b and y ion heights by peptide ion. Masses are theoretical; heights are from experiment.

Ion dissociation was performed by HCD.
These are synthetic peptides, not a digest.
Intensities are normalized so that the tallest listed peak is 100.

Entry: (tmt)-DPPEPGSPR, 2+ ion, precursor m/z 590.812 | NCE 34
    175.119|3 <y1>
    272.172|3 <y2>
    345.197|100 <b1>
    370.190|1 <y7^2>
    418.717|11 <y8^2>
    442.250|2 <b2>
    513.278|37 <y5>
    668.345|23 <b4>
    739.373|2 <y7>
    836.426|47 <y8>
    909.452|3 <b7>

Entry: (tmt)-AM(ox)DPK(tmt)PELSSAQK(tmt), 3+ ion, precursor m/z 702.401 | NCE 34
    301.207|4 <b1>
    376.276|6 <y1>
    504.334|4 <y2>
    509.294|11 <b5^2>
    563.270|30 <b3>
    575.371|4 <y3>
    622.341|6 <b7^2>
    662.403|6 <y4>
    678.883|4 <b8^2>
    723.440|2 <y9^2>
    749.435|9 <y5>
    771.966|100 <y10^2>
    862.520|6 <y6>
    1088.615|11 <y8>

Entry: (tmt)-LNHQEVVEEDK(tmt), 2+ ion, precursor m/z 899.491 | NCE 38
    343.254|35 <b1>
    376.276|100 <y1>
    457.297|60 <b2>
    491.303|22 <y2>
    594.356|39 <b3>
    620.345|28 <y3>
    671.346|3 <y9^2>
    722.415|25 <b4>
    749.388|27 <y4>
    848.456|29 <y5>
    851.457|42 <b5>
    947.525|17 <y6>
    950.526|29 <b6>
    1049.594|11 <b7>
    1076.567|15 <y7>
    1178.637|9 <b8>
    1204.626|11 <y8>
    1307.679|5 <b9>
    1341.685|4 <y9>
    1422.706|11 <b10>
    1455.728|6 <y10>

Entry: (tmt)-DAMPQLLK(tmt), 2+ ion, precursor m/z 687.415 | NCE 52
    345.197|100 <b1>
    376.276|16 <y1>
    416.234|51 <b2>
    489.360|8 <y2>
    547.275|18 <b3>
    602.444|3 <y3>
    644.328|2 <b4>
    772.386|2 <b5>
    827.555|1 <y5>

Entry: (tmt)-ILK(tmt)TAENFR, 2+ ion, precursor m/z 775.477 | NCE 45
    175.119|74 <y1>
    322.187|19 <y2>
    343.254|100 <b1>
    436.230|41 <y3>
    456.338|52 <b2>
    457.826|10 <b4^2>
    493.344|5 <b5^2>
    557.865|8 <b6^2>
    565.273|8 <y4>
    604.353|2 <y8^2>
    614.887|9 <b7^2>
    636.310|18 <y5>
    737.358|15 <y6>
    813.596|12 <b3>
    914.644|4 <b4>
    1094.616|6 <y7>
    1207.700|11 <y8>
    1228.767|3 <b7>

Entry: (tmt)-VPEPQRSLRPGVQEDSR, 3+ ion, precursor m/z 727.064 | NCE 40
    175.119|15 <y1>
    262.151|100 <y2>
    329.239|41 <b1>
    377.178|6 <y3>
    426.291|1 <b2>
    468.777|2 <b6^2>
    506.221|1 <y4>
    555.334|18 <b3>
    622.323|2 <y11^2>
    634.279|1 <y5>
    646.885|2 <b9^2>
    780.445|2 <b5>
    790.369|2 <y7>
    812.929|4 <y14^2>
    837.486|1 <b13^2>
    887.422|19 <y8>
    902.007|4 <b14^2>
    925.977|5 <y16^2>
    959.521|16 <b15^2>
    1003.037|6 <b16^2>

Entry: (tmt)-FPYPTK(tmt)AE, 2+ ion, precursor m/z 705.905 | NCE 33
    377.239|96 <b1>
    387.732|8 <y5^2>
    469.263|2 <y6^2>
    474.291|4 <b2>
    517.790|5 <y7^2>
    576.355|5 <y3>
    596.860|11 <b6^2>
    632.379|12 <b7^2>
    637.355|19 <b3>
    677.403|3 <y4>
    774.456|50 <y5>
    835.455|2 <b5>
    937.519|6 <y6>
    1034.572|100 <y7>

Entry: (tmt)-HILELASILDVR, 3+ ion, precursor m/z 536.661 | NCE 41
    175.119|19 <y1>
    184.118|2 <b1^2>
    240.660|7 <b2^2>
    274.187|100 <y2>
    297.202|11 <b3^2>
    361.724|34 <b4^2>
    367.229|78 <b1>
    389.214|8 <y3>
    418.266|5 <b5^2>
    480.313|63 <b2>
    502.298|14 <y4>
    593.397|24 <b3>
    615.382|7 <y5>
    702.414|27 <y6>
    722.440|48 <b4>
    773.452|21 <y7>
    835.524|5 <b5>
    886.536|7 <y8>
    906.561|2 <b6>
    1015.578|5 <y9>

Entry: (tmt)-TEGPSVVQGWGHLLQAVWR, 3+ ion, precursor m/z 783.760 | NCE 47
    175.119|36 <y1>
    331.218|26 <b1>
    361.198|16 <y2>
    460.267|55 <y3>
    517.282|65 <b3>
    531.304|15 <y4>
    614.335|7 <b4>
    659.362|16 <y5>
    701.367|100 <b5>
    772.446|91 <y6>
    800.435|52 <b6>
    885.531|27 <y7>
    899.504|19 <b7>
    1022.589|9 <y8>
    1027.562|6 <b8>
    1079.611|13 <y9>
    1084.584|9 <b9>
    1322.712|6 <y11>
    1327.684|4 <b11>
    1450.770|3 <y12>

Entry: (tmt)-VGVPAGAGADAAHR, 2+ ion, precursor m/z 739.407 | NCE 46
    175.119|65 <y1>
    312.178|9 <y2>
    329.239|38 <b1>
    383.215|6 <y3>
    386.260|100 <b2>
    454.252|67 <y4>
    485.328|30 <b3>
    653.418|5 <b5>
    710.440|5 <b6>
    825.396|5 <y9>
    896.433|4 <y10>
    993.486|10 <y11>
    1024.562|3 <b10>
    1149.576|4 <y13>